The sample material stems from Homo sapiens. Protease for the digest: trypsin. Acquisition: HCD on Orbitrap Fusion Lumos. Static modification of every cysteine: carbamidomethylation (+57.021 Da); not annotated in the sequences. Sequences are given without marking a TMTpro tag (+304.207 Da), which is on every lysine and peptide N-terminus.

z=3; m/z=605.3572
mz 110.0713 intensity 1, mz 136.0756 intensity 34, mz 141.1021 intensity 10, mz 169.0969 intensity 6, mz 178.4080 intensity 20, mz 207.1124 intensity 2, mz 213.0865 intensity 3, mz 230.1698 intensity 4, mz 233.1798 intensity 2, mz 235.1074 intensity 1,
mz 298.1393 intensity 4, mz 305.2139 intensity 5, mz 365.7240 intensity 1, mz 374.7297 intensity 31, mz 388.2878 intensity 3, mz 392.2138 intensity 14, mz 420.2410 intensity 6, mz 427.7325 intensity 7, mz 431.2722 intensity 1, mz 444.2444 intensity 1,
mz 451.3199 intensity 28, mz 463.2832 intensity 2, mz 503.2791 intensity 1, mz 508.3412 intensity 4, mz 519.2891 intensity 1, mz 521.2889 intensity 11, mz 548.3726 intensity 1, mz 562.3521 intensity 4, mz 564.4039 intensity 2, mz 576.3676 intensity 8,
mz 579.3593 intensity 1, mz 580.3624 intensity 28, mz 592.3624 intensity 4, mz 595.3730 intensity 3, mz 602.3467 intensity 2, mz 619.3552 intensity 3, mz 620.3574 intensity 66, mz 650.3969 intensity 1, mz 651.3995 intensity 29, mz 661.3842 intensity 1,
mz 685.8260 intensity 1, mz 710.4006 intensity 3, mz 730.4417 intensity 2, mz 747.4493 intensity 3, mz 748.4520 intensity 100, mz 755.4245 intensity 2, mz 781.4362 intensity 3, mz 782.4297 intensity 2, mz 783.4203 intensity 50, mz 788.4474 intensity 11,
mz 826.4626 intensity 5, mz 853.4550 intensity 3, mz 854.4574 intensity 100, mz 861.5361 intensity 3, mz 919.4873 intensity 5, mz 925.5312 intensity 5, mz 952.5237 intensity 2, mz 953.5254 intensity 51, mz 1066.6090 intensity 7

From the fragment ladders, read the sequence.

The precursor is at m/z 605.3572, its charge is 3+, and its neutral mass is 1813.050 Da.

Take water plus a proton (19.018) as the start and read the y series from the C-terminus:
y1 451.3199: +432.3021 = K(+304.21)
y2 580.3624: +129.0425 = E
y3 651.3995: +71.0371 = A
y4 748.4520: +97.0525 = P
y5 861.5361: +113.0841 = L/I
MH+ - last y ion: 952.52 = a gap, not read here

Reading from the N-terminal end, the b series starts at a proton (1.007):
b1 420.2410: +419.2337 = D with the terminal +304.21
b2 521.2889: +101.0479 = T
b3 620.3574: +99.0685 = V
b4 783.4203: +163.0629 = Y
b5 854.4574: +71.0371 = A
b6 953.5254: +99.0680 = V
b7 1066.6090: +113.0836 = L/I

Record: peptide DTVYAVIPAEK, matched; mass 1813.048 Da, calculated. These steps cannot tell L from I.

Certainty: 0.99
Ion assignments:
Y immonium 136.0756
internal-PA-CO 141.1021
internal-PA 169.0969
internal-YA-CO 207.1124
internal-YA 235.1074
internal-PAE 298.1393
intact tag 305.2139
y4-H2O++ 365.7240
y4++ 374.7297
b1 420.2410
y5++ 431.2722
y1 451.3199
b2-H2O 503.2791
b2 521.2889
y2-H2O 562.3521
y2 580.3624
a3 592.3624
b3-H2O 602.3467
b3 620.3574
y3 651.3995
y4-H2O 730.4417
y4 748.4520
a4 755.4245
b4 783.4203
a5 826.4626
b5 854.4574
y5 861.5361
a6 925.5312
b6 953.5254
b7 1066.6090